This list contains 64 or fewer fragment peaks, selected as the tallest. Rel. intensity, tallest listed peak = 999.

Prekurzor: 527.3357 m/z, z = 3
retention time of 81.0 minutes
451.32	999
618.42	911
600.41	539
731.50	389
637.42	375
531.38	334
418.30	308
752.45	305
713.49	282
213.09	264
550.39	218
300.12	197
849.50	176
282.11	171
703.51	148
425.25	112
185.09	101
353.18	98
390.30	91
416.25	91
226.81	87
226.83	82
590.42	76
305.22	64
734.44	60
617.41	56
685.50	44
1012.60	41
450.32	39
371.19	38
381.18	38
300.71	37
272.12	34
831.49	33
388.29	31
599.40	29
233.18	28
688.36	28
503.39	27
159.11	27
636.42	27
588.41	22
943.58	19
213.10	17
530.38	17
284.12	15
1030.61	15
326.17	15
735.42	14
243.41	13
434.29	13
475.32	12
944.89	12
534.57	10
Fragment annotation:
mz,ion
451.32,y(1)+
550.39,y(2)+
637.42,y(3)+
752.45,y(4)+
849.50,y(5)+
425.25,y(5)++
418.30,b(1)+
531.38,b(2)+
618.42,b(3)+
731.50,b(4)+
943.58,b(6)+
1030.61,b(7)+
434.29,y(1)-NH3+
734.44,y(4)-H2O+
735.42,y(4)-NH3+
831.49,y(5)-H2O+
416.25,y(5)-H2O++
600.41,b(3)-H2O+
713.49,b(4)-H2O+
1012.60,b(7)-H2O+
390.30,a(1)+
503.39,a(2)+
590.42,a(3)+
703.51,a(4)+
185.09,internal-PD-CO
213.09,internal-PD
282.11,internal-PDS-H2O
300.12,internal-PDS
326.17,internal-LPD
305.22,cleaved tag
Suggested sequence: (+304.21)-LLSLPDSVK(+304.21), probability 99%
Modifications: a TMTpro tag on the N-terminus and a TMTpro tag on K9 | Monoisotopic mass: 1578.9842 Da | Bonds covered: 8 of 8

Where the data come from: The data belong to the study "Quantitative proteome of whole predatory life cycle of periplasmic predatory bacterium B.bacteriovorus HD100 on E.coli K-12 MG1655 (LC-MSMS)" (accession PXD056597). Sample origin: Bdellovibrio bacteriovorus HD100. The sample: strain: HD100 and K-12 MG1655; material: cell pellet; genotype: wild type; medium: Ca/HEPES buffer. Digestion: trypsin. Instrument = Orbitrap Fusion Lumos.